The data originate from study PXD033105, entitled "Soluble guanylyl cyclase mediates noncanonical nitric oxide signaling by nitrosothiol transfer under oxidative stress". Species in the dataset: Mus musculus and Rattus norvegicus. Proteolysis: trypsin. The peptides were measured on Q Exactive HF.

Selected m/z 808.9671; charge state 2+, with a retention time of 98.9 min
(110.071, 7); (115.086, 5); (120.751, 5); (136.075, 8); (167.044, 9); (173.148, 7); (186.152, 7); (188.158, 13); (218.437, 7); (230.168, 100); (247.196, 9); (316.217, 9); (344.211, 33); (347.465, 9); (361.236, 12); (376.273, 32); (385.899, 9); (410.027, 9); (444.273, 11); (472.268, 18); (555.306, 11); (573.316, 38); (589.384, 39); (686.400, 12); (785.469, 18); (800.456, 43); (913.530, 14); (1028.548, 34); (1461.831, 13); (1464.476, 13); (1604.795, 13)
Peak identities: intact tag at 230.168 | a1 at 316.217 | b1 at 344.211 | y1 at 376.273 | a2 at 444.273 | b2 at 472.268 | b3-H2O at 555.306 | b3 at 573.316 | y3 at 589.384 | b4 at 686.400 | b5 at 785.469 | precursor-NH3++ at 800.456 | b6 at 913.530 | b7 at 1028.548
Leading candidate: [TMT6plex]-NQTLVQDNVK[TMT6plex]
Posterior probability: 0.99
Formula: C64[13C]8H123N17[15N]2O22; Share of listed intensity explained: 72%; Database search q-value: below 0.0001; Residues the ladder does not order: N8-V9